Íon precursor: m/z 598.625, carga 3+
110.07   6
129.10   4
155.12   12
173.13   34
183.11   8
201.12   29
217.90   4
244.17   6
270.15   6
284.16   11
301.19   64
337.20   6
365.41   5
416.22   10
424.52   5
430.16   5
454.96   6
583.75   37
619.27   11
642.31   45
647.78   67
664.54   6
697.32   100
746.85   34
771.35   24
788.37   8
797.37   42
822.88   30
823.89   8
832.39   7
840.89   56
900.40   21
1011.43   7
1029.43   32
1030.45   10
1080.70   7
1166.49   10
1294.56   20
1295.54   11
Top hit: ISTVVGAHEEEPEDGPK - confident
Mods: none
Elemental formula: C76H120N20O30
Theoretical neutral mass: 1792.8479 Da
Protein's organism: Homo sapiens
Precursor neutral mass: 1792.853 Da
Residues whose order the peaks leave open: P12-E13, P16-K17
Peak identities:
H immonium: 110.07
y1-H2O: 129.10
a2: 173.13
b2-H2O: 183.11
b2: 201.12
y2: 244.17
b3-H2O: 284.16
y3: 301.19
y4: 416.22
y10²⁺: 583.75
y11²⁺: 619.27
y6: 642.31
y12²⁺: 647.78
y13²⁺: 697.32
y14²⁺: 746.85
y7: 771.35
y15-H2O²⁺: 788.37
y15²⁺: 797.37
y16²⁺: 840.89
y8: 900.40
y9-H2O: 1011.43
y9: 1029.43
y10: 1166.49
y12: 1294.56

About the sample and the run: Sample species: Homo sapiens. Ions fragmented via HCD.